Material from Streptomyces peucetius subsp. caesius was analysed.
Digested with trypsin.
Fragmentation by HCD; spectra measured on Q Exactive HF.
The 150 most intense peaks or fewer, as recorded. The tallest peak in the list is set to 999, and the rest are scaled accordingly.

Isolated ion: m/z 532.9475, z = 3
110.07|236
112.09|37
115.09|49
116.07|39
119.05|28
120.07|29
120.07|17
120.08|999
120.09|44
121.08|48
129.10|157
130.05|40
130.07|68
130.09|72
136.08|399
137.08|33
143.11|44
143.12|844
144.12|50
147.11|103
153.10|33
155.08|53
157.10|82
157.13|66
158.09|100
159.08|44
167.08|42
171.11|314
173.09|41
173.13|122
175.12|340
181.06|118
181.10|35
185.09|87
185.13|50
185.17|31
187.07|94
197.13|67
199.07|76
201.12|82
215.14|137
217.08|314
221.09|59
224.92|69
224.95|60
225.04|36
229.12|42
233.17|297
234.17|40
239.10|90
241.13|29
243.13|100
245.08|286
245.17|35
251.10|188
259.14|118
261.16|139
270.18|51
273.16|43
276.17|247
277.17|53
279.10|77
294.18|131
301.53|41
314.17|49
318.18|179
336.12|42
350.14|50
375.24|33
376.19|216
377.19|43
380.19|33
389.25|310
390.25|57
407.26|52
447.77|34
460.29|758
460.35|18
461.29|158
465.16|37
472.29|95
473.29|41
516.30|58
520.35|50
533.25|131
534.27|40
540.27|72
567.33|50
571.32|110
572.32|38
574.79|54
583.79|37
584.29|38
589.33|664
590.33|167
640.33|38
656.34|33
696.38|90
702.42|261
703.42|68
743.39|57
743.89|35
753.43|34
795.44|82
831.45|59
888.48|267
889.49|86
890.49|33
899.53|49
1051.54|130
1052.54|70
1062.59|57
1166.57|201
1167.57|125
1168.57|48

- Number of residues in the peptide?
  A total of 14 residues.

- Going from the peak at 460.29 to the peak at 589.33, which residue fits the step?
  The distance between the peaks is 129.04, which fits the residue mass of glutamate (E), 129.04.

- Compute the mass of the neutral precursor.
  1595.821 Da, calculated as (m/z − 1.00728) × 3.

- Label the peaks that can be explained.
  y1 +R = 175.12, y2 +T = 276.17, y3 +L = 389.25, y4 +A = 460.29, y5 +E = 589.33, y6 +L = 702.42, y7 +E = 831.45, y8 +G = 888.48, y9 +Y = 1051.54, y10 +D = 1166.57, y10 2+ = 583.79, y11 2+ +L = 640.33, b2 +GI = 171.11, b3 +F = 318.18, y1-NH3 = 158.09, y2-NH3 = 259.14, y5-H2O = 571.32, y10-H2O 2+ = 574.79, b2-H2O = 153.10, a2 = 143.12, internal AL-CO = 157.13, internal GE-CO = 159.08, internal AL = 185.13, internal GE = 187.07, internal LT-H2O = 197.13, internal LD-CO = 201.12, internal LT = 215.14, internal YG = 221.09, internal LD = 229.12, internal IF-CO = 233.17, internal EL = 243.13, internal DY-CO = 251.10, internal IF = 261.16, internal DY = 279.10, internal LEA = 314.17, internal DYG = 336.12, internal YGE = 350.14, internal FLD = 376.19, internal DYGE = 465.16, immonium R-NH3 = 112.09, immonium F = 120.08, immonium Y = 136.08, immonium F M+1 = 121.08, immonium Y M+1 = 137.08, a2 M+1 = 144.12, internal IF-CO M+1 = 234.17, y2 M+1 = 277.17, internal FLD M+1 = 377.19, y3 M+1 = 390.25, y4 M+1 = 461.29, y5-H2O M+1 = 572.32, y10 2+ M+1 = 584.29, y5 M+1 = 590.33, y6 M+1 = 703.42, y8 M+1 = 889.49, y8 M+2 = 890.49, y9 M+1 = 1052.54, y10 M+1 = 1167.57, y10 M+2 = 1168.57

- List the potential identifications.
  GIFLDYGELEALTR
Estimated probability: 99%

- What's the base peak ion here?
  mz=120.08; ion=immonium F; description=the immonium ion of phenylalanine

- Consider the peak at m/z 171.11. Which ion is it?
  The ion observed at m/z 171.11 is b2. It represents the first 2 residues (GI), charge 1+.